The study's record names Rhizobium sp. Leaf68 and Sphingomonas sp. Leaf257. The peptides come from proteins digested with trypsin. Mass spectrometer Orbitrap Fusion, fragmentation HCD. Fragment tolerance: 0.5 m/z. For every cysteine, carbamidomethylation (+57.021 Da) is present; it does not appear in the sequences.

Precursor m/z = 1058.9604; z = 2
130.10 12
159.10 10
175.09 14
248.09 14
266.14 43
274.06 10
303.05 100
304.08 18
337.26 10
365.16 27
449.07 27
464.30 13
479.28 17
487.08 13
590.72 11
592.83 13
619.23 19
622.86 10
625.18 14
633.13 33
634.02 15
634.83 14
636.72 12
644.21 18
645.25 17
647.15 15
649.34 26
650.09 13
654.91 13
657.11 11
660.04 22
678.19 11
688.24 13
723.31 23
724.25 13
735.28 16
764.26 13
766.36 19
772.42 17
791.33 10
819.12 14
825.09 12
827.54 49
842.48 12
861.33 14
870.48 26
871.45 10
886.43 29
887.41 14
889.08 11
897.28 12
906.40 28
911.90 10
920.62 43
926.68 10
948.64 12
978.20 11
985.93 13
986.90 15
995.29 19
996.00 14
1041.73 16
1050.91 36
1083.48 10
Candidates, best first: {"GAHVNEDFPDRDDANWMK": "almost certain"}
Modifications: none
Monoisotopic mass: 2115.9069 Da
Mass error: -0.3 ppm
Explained intensity: 35%
Order taken from the database: G1-H3, E6-D7, P9-D12, A14-N15, M17-K18
What each peak is:
- y1-NH3+, 130.10
- imm W, 159.10
- b3-H2O+, 248.09
- b3+, 266.14
- a4+, 337.26
- b4+, 365.16
- y3+, 464.30
- b5+, 479.28
- y5+, 649.34
- b7+, 723.31
- b7+ M+1, 724.25
- y6+, 764.26
- b15++, 827.54
- a8+, 842.48
- y7-H2O+, 861.33
- b8+, 870.48
- b8+ M+1, 871.45
- b16++, 920.62
- p-NH3++, 1050.91